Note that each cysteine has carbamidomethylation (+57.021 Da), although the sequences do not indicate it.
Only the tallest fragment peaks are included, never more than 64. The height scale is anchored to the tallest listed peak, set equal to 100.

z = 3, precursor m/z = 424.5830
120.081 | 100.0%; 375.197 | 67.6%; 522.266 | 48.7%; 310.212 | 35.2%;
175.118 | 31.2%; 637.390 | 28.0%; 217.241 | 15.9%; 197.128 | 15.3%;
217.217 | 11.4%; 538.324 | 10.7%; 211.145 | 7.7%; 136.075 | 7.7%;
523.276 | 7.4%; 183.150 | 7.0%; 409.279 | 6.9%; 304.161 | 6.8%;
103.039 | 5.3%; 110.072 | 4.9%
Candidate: VPIVLDIFAER
Estimated probability: 99%
Alternatives: none
PTMs: none
Elemental formula: C60H98N14O16
Calculated mass: 1270.7285 Da
Matched intensity: 87%
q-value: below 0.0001
Species: Streptococcus mutans
Precursor neutral mass: 1270.727 Da
Fragment assignments: imm. F at 120.081, y1 at 175.118, int(PI-CO) at 183.150, b2 at 197.128, int(PI) at 211.145, y2 at 304.161, b3 at 310.212, y3 at 375.197, b4 at 409.279, y4 at 522.266, int(PIVLD) at 538.324, b6 at 637.390

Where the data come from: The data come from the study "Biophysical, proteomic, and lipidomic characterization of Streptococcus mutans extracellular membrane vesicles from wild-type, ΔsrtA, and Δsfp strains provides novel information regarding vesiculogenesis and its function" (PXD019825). Material from Streptococcus mutans serotype C was analysed. Conditions of this sample: material: cytoplasmic membrane; medium: Terleckyj defined medium; genotype: sfp deletion. Cleavage enzyme: trypsin. Instrument: Q Exactive HF.